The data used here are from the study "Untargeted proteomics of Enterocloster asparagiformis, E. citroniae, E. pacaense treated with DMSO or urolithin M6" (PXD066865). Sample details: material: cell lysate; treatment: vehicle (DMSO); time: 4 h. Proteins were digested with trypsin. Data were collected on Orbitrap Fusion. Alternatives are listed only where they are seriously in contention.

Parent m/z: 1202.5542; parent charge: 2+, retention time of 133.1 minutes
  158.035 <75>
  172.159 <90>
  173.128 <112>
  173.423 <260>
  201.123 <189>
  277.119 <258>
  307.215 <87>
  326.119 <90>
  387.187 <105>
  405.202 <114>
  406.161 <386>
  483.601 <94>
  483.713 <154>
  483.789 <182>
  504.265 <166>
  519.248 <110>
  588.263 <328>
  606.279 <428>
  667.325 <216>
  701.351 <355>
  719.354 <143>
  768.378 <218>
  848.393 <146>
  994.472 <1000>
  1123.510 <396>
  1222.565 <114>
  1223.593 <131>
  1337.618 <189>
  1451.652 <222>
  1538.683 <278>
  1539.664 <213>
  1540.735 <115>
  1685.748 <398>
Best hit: TVFEEIFSNDVEPETYVEEK - almost certain
Molecular formula: C108H158N22O40; Share of listed intensity explained: 78%; Cleavages seen: 13 of 19; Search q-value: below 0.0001; Protein's organism: Enterocloster hominis
Fragment matches: {"y8": 994.472, "b5": 606.279, "y14": 1685.748, "y9": 1123.510, "FEE internal": 406.161, "b6-H2O": 701.351, "b5-H2O": 588.263, "y13": 1538.683, "FE internal": 277.119, "y12": 1451.652, "y6": 768.378, "y5": 667.325, "b2": 201.123, "y11": 1337.618, "y4": 504.265, "b6": 719.354, "y10": 1222.565, "y3": 405.202, "a2": 173.128, "FEEI internal": 519.248, "y3-H2O": 387.187}